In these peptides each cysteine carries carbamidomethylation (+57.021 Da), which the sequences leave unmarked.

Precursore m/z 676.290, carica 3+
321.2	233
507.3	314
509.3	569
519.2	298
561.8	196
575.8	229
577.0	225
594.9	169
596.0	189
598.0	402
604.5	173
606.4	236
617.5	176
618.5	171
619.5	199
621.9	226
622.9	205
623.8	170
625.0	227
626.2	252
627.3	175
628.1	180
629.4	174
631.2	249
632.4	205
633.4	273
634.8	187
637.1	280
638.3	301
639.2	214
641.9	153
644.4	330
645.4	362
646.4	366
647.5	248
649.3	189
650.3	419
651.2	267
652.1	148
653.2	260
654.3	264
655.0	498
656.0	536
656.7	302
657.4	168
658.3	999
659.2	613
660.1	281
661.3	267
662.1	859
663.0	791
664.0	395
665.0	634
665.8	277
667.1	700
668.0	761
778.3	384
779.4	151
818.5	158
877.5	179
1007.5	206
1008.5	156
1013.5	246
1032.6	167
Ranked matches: unknown
Neutral mass: 2025.848 Da

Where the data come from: Material from Mus musculus was analysed. Recorded for this sample: strain: C57BL/6J; material: heart left ventricle mitochondria; genotype: Gatd3a FLAG knock-in (homozygous); extract: anti-FLAG co-immunoprecipitation of GATD3A. enzyme=trypsin. MS2 spectra: CID, acquired on Orbitrap Fusion Lumos. MS2 resolution: low (0.5 m/z tolerance).